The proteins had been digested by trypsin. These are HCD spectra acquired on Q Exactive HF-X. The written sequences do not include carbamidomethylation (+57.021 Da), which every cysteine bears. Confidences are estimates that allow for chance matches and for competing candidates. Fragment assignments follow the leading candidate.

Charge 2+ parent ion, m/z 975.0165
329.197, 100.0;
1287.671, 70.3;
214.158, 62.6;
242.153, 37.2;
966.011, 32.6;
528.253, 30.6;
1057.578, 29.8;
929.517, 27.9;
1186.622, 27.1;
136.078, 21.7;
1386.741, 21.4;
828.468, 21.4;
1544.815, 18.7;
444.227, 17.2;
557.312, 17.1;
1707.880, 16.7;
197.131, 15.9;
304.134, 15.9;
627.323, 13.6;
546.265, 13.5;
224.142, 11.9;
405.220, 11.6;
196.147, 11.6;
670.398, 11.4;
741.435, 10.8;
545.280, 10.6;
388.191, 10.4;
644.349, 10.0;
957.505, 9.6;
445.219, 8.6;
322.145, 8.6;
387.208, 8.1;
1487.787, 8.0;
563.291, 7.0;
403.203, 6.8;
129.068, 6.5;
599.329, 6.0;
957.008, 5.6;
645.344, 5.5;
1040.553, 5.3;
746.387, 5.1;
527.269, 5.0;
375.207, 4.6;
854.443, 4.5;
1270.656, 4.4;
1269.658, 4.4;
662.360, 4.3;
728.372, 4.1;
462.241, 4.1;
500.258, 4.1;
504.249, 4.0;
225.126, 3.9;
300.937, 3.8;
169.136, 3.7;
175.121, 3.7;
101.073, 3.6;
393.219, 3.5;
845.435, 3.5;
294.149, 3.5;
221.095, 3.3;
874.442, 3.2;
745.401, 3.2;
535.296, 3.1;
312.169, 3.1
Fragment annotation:
y1	175.121
y3	329.197
y4	444.227
y5	557.312
y6	670.398
y7	741.435
y8	828.468
y9	929.517
y10	1057.578
y11	1186.622
y12	1287.671
y13	1386.741
y14	1487.787
y15	1544.815
y16	1707.880
y16++	854.443
b2	242.153
b3	405.220
b4	462.241
b5	563.291
b6	662.360
y3-NH3	312.169
y10-NH3	1040.553
y12-H2O	1269.658
y12-NH3	1270.656
y16-H2O++	845.435
b2-H2O	224.142
b2-NH3	225.126
b3-H2O	387.208
b3-NH3	388.191
b4-NH3	445.219
b5-H2O	545.280
b5-NH3	546.265
b6-H2O	644.349
b7-H2O	745.401
b7-NH3	746.387
b8-H2O	874.442
a1	101.073
a2	214.158
a5	535.296
precursor-H2O++	966.011
int(YG)	221.095
int(YGT-H2O)	304.134
int(YGT)	322.145
imm Y	136.078
Hits:
- QIYGTVTEQTSALLDGPR, confident, 99%
Elemental formula: C84H137N23O30
Bond coverage: 15 of 17
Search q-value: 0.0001
Measured neutral mass: 1948.018 Da
Stretches of unproven order: Q1-I2, G16-P17